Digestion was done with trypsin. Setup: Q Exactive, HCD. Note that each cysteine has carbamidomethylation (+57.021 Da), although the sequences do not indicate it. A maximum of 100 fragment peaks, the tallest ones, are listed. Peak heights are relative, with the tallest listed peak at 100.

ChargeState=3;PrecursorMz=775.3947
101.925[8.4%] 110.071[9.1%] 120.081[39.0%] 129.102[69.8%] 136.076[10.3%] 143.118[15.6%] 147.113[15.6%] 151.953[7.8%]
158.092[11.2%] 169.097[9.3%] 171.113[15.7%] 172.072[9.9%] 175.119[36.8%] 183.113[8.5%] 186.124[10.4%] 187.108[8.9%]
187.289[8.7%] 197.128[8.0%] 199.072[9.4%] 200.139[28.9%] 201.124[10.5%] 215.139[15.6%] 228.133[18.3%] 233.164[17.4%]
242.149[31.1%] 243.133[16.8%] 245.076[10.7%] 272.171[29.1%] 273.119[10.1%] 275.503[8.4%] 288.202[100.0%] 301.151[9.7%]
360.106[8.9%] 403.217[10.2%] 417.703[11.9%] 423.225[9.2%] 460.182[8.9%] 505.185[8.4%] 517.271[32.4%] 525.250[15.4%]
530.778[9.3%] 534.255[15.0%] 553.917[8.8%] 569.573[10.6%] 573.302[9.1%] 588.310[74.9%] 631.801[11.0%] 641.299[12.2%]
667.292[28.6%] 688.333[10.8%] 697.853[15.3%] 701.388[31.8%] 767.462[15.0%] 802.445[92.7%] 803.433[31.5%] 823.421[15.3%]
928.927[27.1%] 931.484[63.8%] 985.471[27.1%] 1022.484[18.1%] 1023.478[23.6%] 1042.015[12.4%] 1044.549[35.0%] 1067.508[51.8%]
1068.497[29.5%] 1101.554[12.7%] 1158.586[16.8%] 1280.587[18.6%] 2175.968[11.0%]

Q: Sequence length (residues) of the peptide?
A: 21 residues.

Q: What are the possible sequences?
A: NGTKPPLDEDVNLETIANDLR - high

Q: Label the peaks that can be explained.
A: 288.202 [y2], 802.445 [y7], 588.310 [y5], 931.484 [y8], 1067.508 [b10], 175.119 [y1], 1044.549 [y9], 517.271 [y4], 701.388 [y6], 200.139 [int(NL-CO)], 667.292 [int(PPLDED)], 1280.587 [b12], 228.133 [int(NL)], 243.133 [int(LE)], 215.139 [int(TI)], 525.250 [b10-H2O(2+)], 823.421 [b8], 534.255 [b10(2+)], 158.092 [y1-NH3], 631.801 [b12-H2O(2+)], 688.333 [b13-H2O(2+)], 245.076 [int(DE)], 403.217 [b8-H2O(2+)], 273.119 [b3], 172.072 [b2], 423.225 [int(PPLD)], 360.106 [int(DED)], 197.128 [int(TI-H2O)]